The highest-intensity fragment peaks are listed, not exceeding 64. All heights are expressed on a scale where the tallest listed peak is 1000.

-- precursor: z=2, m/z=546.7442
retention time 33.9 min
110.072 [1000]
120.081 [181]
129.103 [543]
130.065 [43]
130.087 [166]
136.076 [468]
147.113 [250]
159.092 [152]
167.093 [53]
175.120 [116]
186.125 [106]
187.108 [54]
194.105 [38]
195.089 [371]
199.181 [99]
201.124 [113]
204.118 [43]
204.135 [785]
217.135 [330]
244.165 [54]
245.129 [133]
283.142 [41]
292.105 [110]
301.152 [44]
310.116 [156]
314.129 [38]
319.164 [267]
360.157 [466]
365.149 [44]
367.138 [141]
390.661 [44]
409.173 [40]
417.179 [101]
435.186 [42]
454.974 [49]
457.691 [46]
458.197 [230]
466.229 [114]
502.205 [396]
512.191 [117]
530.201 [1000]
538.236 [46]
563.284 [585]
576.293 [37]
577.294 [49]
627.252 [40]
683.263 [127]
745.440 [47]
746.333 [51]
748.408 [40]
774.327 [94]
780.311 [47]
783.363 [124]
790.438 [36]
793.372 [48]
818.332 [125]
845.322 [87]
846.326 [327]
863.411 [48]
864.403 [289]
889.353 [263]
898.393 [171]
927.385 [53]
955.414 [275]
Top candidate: HGDGYPFDGK
Est. probability: 99%
Formula: C49H65N13O16 | Matched intensity: 78% | Backbone bonds with an ion: 9 of 9 | Measured neutral mass: 1091.474 Da
Peaks accounted for: 530.201 b5, 110.072 immonium H, 204.135 y2, 563.284 y5, 129.103 y1-18, 136.076 immonium Y, 360.157 int. PFD, 502.205 a5, 195.089 b2, 217.135 int. PF-28, 955.414 y9, 319.164 y3, 889.353 b8, 147.113 y1, 120.081 immonium F, 898.393 y8, 130.087 y1-17, 310.116 b3, 367.138 b4, 245.129 int. PF, 783.363 y7, 512.191 b5-18, 466.229 y4, 292.105 b3-18, 186.125 y2-18, 417.179 int. PFDG, 774.327 b7, 187.108 y2-17, 167.093 a2, 746.333 a7, 538.236 parent-17(2+), 301.152 y3-18, 627.252 b6, 314.129 b6(2+)

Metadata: Sample source (organism): Homo sapiens. Fragmentation used: HCD.